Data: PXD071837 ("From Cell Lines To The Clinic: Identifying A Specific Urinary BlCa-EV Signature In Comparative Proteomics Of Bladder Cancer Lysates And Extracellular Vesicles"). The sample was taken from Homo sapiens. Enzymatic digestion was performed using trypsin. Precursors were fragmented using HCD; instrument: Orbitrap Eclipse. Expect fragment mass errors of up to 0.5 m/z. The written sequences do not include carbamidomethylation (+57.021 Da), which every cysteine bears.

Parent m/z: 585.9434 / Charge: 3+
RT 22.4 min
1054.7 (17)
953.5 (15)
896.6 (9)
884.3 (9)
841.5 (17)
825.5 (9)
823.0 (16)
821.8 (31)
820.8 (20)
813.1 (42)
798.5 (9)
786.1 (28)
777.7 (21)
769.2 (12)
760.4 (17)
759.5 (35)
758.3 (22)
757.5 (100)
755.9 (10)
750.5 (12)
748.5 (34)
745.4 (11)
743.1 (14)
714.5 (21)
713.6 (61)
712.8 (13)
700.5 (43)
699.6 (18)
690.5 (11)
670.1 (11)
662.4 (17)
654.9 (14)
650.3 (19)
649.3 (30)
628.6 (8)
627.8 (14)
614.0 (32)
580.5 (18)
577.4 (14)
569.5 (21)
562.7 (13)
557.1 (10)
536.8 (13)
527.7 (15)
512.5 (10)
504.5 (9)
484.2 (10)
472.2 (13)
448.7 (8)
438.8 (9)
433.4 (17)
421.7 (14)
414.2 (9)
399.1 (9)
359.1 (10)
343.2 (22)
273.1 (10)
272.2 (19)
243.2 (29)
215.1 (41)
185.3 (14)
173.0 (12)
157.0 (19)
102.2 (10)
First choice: LEDTAGDTGHSSLEAPR
Conf.: 0.99
Mods: none; Chemical formula: C71H114N22O30; Theoretical neutral mass: 1754.8071 Da; Explained intensity: 41%; Cleavages seen: 11 of 16; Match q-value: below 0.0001; Protein's organism: Homo sapiens
Ions assigned: y2 = 272.2 | y3 = 343.2 | y4 = 472.2 | y7 = 759.5 | y8 = 896.6 | y8^2+ = 448.7 | y9 = 953.5 | y10 = 1054.7 | y10^2+ = 527.7 | y12^2+ = 614.0 | y13^2+ = 649.3 | y13^3+ = 433.4 | y15^2+ = 757.5 | y16^2+ = 821.8 | b2 = 243.2 | b15^2+ = 743.1 | y15-H2O^2+ = 748.5 | a2 = 215.1 | y7 isotope = 760.4